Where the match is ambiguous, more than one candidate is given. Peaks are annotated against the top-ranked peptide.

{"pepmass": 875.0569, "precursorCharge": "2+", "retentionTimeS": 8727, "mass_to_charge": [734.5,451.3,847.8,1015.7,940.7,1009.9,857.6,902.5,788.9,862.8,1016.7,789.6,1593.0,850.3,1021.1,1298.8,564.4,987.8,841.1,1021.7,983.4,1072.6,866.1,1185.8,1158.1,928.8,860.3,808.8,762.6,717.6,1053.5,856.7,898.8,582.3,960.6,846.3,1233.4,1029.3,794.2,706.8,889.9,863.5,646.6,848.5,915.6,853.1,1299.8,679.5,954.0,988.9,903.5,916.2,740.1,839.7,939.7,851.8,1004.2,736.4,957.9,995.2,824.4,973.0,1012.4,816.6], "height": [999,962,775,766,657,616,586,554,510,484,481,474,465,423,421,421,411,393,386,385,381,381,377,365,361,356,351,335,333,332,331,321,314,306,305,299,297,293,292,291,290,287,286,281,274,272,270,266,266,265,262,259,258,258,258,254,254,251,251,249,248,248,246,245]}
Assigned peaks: 451.3 -> y1 | 564.4 -> y2 | 734.5 -> y4 | 847.8 -> y5 | 960.6 -> y6 | 902.5 -> b6 | 1015.7 -> b7 | 1072.6 -> b8 | 1185.8 -> b9 | 1298.8 -> b10 | 866.1 -> p-H2O^2 | 903.5 -> b6+i | 1016.7 -> b7+i | 1299.8 -> b10+i
Call: (+304.21)-GGIQELIGLIK(+304.21)
Confidence in the match: firm
Modifications: a TMTpro tag on the N-terminus and a TMTpro tag on K11
Elemental formula: C68[13C]14H143N15[15N]4O21
Calculated monoisotopic mass: 1748.1057 Da
Error: -3.7 ppm
Intensity explained: 30%
Cleavages seen: 6 of 10
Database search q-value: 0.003
Measured neutral mass: 1748.099 Da
Order taken from the database: G1-E5

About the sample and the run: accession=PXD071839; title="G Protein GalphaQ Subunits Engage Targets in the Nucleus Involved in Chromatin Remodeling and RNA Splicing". The sample is from Homo sapiens. The sample was digested using trypsin. Peptides were fragmented with CID and the spectra were recorded on Orbitrap Fusion. Fragment masses are of low resolution, good to about 0.5 m/z.